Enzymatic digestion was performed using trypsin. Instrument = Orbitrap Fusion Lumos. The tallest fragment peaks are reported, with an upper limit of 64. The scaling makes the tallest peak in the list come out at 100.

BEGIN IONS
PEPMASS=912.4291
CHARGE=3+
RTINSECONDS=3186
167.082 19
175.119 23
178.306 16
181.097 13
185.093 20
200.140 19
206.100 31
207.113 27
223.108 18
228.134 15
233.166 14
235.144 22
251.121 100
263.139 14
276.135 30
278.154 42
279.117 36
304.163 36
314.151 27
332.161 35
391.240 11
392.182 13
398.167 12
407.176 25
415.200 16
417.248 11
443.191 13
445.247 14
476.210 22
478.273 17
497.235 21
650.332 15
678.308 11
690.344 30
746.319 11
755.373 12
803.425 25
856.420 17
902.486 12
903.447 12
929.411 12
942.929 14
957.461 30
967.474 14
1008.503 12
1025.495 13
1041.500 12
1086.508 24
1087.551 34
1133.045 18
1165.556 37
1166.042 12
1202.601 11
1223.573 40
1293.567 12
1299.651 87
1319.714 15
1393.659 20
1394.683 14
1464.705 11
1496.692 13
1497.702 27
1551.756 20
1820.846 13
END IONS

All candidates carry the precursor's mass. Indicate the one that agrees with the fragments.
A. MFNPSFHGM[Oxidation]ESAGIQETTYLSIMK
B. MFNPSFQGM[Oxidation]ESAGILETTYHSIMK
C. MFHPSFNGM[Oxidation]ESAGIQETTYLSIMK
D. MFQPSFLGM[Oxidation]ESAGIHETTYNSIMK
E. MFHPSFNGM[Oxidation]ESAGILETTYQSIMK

Answer: D
Matched ions (b and y): 4 for A, 4 for B, 4 for C, 14 for D and 4 for E.

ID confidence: 99%
Fragment ions:
a2+: 251.12
y2+: 278.15
b2+: 279.12
PSF-H2O internal: 314.15
PSF internal: 332.16
y3+: 391.24
b3+: 407.18
PSFL internal: 445.25
y4+: 478.27
y6+: 755.37
y7+: 856.42
y17++: 942.93
y8+: 957.46
y9+: 1086.51
y10+: 1223.57
y12+: 1393.66
y13+: 1464.71
y14+: 1551.76
y17-CH4SO+: 1820.85